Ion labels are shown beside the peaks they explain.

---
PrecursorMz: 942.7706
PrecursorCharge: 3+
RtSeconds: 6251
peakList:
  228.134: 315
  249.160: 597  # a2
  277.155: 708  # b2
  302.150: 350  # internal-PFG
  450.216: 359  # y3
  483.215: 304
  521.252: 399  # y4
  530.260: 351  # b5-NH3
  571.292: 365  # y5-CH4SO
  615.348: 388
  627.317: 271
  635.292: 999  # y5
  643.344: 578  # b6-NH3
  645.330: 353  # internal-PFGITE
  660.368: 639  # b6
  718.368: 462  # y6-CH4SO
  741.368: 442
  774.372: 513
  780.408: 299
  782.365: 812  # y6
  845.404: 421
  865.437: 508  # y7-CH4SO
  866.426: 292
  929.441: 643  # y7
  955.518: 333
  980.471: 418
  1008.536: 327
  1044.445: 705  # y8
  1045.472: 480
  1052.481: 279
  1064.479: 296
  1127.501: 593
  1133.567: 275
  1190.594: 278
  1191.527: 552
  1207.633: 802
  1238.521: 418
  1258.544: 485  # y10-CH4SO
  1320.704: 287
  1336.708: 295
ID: LYVGNIPFGITEEAM[Oxidation]MDFFNAQM[Oxidation]R
Confidence in the match: 50%
Also possible: LYVGNIPFGITEEAMM[Oxidation]DFFNAQM[Oxidation]R (confidence 40%)
The fragments leave the site open.

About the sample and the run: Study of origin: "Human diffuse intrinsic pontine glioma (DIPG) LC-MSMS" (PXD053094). In terms of species, the sample is from Homo sapiens. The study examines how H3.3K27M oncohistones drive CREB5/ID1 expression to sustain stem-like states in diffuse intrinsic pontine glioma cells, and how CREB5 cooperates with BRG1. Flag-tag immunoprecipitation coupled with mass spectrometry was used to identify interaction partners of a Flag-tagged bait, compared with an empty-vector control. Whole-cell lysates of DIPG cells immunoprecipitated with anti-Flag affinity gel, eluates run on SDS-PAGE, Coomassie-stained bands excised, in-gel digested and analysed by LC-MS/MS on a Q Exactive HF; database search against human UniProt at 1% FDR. Conditions of this sample: material: anti-Flag immunoprecipitate from whole-cell lysate; extract: Flag affinity pull-down, SDS-PAGE gel bands. The digestion used trypsin. Mass spectrometer Q Exactive HF, fragmentation HCD.